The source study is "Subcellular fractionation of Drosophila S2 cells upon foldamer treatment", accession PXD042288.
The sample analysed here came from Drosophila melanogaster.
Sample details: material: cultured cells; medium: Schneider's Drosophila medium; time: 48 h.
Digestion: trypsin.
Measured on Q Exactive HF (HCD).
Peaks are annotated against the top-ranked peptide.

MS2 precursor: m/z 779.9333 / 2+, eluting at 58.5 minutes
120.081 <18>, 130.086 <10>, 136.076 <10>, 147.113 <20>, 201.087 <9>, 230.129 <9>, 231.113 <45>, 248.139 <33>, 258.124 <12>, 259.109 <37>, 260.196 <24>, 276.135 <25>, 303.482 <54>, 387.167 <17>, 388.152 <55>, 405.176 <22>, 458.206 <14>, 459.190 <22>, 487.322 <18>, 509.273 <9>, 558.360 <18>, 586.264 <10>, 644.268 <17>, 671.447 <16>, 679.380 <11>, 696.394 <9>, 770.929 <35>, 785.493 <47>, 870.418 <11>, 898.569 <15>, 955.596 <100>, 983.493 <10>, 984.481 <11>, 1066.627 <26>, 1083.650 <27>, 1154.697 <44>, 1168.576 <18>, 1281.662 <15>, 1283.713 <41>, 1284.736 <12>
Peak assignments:
120.081: imm(F)
130.086: y1-NH3
147.113: y1
201.087: internal EA
248.139: a2
258.124: b2-H2O
259.109: b2-NH3
260.196: y2
276.135: b2
387.167: b3-H2O
388.152: b3-NH3
405.176: b3
458.206: b4-H2O
459.190: b4-NH3
487.322: y4
558.360: y5
586.264: b5-H2O
644.268: b6-NH3
671.447: y6
770.929: prec-H2O++
785.493: y7
870.418: b8-H2O
898.569: y8
955.596: y9
983.493: b9-H2O
984.481: b9-NH3
1066.627: y10-NH3
1083.650: y10
1154.697: y11
1168.576: b11-H2O
1281.662: b12-H2O
1283.713: y12
Hits:
* QFEAQGINLANIIK	99%
Molecular formula: C70H115N19O21; Calculated monoisotopic mass: 1557.8515 Da; Intensity explained: 83%; Taxon: Drosophila melanogaster; Measured neutral mass: 1557.852 Da